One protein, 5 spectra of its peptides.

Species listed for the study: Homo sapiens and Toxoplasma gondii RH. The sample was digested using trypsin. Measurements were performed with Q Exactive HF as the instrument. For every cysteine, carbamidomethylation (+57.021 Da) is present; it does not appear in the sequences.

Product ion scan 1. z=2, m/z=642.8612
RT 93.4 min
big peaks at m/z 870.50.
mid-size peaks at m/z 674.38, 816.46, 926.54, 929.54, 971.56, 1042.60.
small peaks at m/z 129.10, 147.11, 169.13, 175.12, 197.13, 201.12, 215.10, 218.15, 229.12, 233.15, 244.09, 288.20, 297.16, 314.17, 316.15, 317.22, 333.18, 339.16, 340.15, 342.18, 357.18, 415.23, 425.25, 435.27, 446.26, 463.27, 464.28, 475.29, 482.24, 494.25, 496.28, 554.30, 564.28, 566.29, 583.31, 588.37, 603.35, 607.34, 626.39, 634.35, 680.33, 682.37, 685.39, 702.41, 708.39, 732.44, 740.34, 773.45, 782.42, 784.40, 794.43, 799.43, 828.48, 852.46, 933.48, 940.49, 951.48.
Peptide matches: {"VDVTPVASVELR": "near certain, 99%"}
Peak assignments: 175.12 = y(1) | 288.20 = y(2) | 603.35 = y(5) | 674.38 = y(6) | 773.45 = y(7) | 870.50 = y(8) | 971.56 = y(9) | 215.10 = b(2) | 314.17 = b(3) | 634.35 = precursor-17(2+) | 169.13 = internal PV-28 | 197.13 = internal PV | 201.12 = internal VT | 229.12 = internal VE | 316.15 = internal DVT | 583.31 = internal PVASVE
Probably mixed in: QDLINNLGTVAK (2+, m/z 643.36): 147.11 = y(1) | 218.15 = y(2) | 244.09 = b(2) | 317.22 = y(3) | 357.18 = b(3) | 475.29 = y(5) | 588.37 = y(6) | 702.41 = y(7) | 816.46 = y(8) | 929.54 = y(9)

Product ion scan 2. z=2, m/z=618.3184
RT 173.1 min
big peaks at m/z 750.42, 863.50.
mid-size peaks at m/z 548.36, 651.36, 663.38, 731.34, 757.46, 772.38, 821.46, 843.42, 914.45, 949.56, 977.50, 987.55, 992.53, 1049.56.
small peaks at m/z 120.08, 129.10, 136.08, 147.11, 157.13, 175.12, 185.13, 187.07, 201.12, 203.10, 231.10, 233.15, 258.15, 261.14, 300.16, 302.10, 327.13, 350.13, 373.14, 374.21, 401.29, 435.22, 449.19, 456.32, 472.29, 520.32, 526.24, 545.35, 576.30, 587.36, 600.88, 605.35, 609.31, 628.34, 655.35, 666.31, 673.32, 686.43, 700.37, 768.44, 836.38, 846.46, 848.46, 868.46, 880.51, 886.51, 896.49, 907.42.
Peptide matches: {"ADGELSDFLLR": "near certain, 99%"}
Peak assignments: 175.12 = y(1) | 401.29 = y(3) | 548.36 = y(4) | 663.38 = y(5) | 750.42 = y(6) | 863.50 = y(7) | 992.53 = y(8) | 1049.56 = y(9) | 187.07 = b(2) | 373.14 = b(4) | 609.31 = precursor-18(2+) | 201.12 = internal LS | 300.16 = internal GEL | 302.10 = internal DGE | 350.13 = internal SDF | 120.08 = imm. F

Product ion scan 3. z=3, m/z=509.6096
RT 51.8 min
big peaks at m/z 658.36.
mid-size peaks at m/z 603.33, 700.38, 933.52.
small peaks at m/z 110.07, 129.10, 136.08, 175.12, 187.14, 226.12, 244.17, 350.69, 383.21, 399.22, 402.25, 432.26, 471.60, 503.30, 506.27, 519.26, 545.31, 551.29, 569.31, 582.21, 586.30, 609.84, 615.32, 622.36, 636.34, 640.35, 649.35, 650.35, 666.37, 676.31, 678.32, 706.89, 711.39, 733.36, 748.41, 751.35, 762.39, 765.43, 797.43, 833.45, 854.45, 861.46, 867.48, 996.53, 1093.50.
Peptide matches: {"GGPPERPAVYTQVR": "near certain, 99%"}
Peak assignments: 175.12 = y(1) | 402.25 = y(3) | 503.30 = y(4) | 666.37 = y(5) | 765.43 = y(6) | 933.52 = y(8) | 545.31 = y(9)(2+) | 609.84 = y(10)(2+) | 658.36 = y(11)(2+) | 706.89 = y(12)(2+) | 471.60 = y(12)(3+) | 762.39 = b(8) | 861.46 = b(9) | 748.41 = y(6)-17 | 649.35 = y(11)-18(2+) | 383.21 = internal PER | 551.29 = internal PERPA | 136.08 = imm. Y

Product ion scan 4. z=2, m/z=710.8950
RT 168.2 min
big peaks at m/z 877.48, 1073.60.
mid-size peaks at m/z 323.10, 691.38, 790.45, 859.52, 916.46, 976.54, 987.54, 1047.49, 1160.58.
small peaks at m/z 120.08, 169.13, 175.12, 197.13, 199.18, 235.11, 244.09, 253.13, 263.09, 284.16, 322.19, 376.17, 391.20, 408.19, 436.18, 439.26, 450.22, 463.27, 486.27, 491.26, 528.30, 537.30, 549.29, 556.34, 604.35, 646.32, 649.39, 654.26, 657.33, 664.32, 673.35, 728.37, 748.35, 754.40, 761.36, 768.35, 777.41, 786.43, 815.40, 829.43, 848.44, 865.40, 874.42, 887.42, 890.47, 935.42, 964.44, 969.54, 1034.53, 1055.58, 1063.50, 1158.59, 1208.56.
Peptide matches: {"FSLPVSVSLQTSR": "near certain, 99%"}
Peak assignments: 175.12 = y(1) | 491.26 = y(4) | 604.35 = y(5) | 691.38 = y(6) | 790.45 = y(7) | 877.48 = y(8) | 976.54 = y(9) | 1073.60 = y(10) | 537.30 = y(10)(2+) | 235.11 = b(2) | 528.30 = y(10)-18(2+) | 169.13 = internal PV-28 | 197.13 = internal PV | 284.16 = internal PVS | 120.08 = imm. F
Probably mixed in: MMLMSTATAFYR (2+, m/z 711.83): 263.09 = b(2) | 376.17 = b(3) | 728.37 = y(6) | 829.43 = y(7) | 916.46 = y(8) | 1047.49 = y(9) | 1160.58 = y(10)

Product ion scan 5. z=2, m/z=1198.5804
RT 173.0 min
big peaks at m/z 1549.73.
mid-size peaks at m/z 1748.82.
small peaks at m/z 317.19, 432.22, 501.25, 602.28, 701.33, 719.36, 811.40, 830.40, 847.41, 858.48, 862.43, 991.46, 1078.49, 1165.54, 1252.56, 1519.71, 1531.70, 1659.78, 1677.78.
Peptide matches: {"VSQWFAQPSLSSSETSLEDAAR": "near certain, 99%"}
Peak assignments: 317.19 = y(3) | 432.22 = y(4) | 862.43 = y(8) | 991.46 = y(9) | 1078.49 = y(10) | 1165.54 = y(11) | 1252.56 = y(12) | 1549.73 = y(15) | 1677.78 = y(16) | 1748.82 = y(17) | 501.25 = b(4) | 719.36 = b(6) | 847.41 = b(7) | 1531.70 = y(15)-18 | 1659.78 = y(16)-18 | 830.40 = y(16)-18(2+) | 701.33 = b(6)-18

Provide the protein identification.
Putative transmembrane protein (BN1205_054570, V4ZBY1, Toxoplasma gondii).